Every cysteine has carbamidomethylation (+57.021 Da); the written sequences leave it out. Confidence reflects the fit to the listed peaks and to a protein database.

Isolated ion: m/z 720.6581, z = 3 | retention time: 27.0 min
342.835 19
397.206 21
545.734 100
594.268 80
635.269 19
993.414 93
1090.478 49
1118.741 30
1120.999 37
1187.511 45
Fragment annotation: 635.269 -> y7 | 993.414 -> y11 | 1090.478 -> y12 +P | 545.734 -> y12++ | 1187.511 -> y13 +P | 594.268 -> y13++ | 397.206 -> b4-H2O
Putative peptide: VEVSIGGESDPPPSSSGSGGDDK (60%)
Neutral mass: 2158.952 Da

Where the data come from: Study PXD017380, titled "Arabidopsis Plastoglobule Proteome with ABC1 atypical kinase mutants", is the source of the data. The sample is from Arabidopsis thaliana. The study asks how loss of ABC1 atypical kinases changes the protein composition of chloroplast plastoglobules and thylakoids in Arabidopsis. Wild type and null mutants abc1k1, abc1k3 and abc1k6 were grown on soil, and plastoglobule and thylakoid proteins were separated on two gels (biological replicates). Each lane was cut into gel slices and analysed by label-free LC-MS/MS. The sample: strain: Col-0; time: 2.5 weeks growth; medium: soil, 16 hour photoperiod. The proteins underwent trypsin digestion. Instrument | Q Exactive.